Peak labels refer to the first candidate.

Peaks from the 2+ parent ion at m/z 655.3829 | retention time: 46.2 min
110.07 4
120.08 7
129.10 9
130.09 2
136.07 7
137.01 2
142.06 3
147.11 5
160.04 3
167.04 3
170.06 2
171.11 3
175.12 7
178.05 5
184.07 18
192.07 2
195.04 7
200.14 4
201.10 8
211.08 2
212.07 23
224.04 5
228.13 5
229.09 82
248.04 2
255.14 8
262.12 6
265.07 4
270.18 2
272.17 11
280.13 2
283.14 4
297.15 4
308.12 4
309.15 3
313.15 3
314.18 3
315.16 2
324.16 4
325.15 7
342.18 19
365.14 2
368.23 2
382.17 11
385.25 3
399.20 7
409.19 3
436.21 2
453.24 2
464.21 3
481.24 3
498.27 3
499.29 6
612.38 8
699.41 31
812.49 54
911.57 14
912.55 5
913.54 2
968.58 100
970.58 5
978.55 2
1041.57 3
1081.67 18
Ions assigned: 175.12 y1 | 272.17 y2 | 385.25 y3 | 499.29 y4 | 612.38 y5 | 699.41 y6 | 812.49 y7 | 911.57 y8 | 968.58 y9 | 1081.67 y10 | 229.09 b2 | 342.18 b3 | 399.20 b4 | 498.27 b5 | 255.14 y2-NH3 | 368.23 y3-NH3 | 211.08 b2-H2O | 212.07 b2-NH3 | 324.16 b3-H2O | 325.15 b3-NH3 | 382.17 b4-NH3 | 481.24 b5-NH3 | 201.10 a2 | 314.18 a3 | 171.11 int IG | 200.14 int NI-CO | 228.13 int NI | 270.18 int IGV | 297.15 int SLN-H2O | 315.16 int SLN
What it could be:
1. NNIGVISLNLPR (0.65)
2. NNLGVISLNLPR (0.30)
Leucine and isoleucine cannot be told apart here.
Precursor neutral mass: 1308.751 Da

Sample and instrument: For digestion, trypsin was used. Instrument = Q Exactive HF.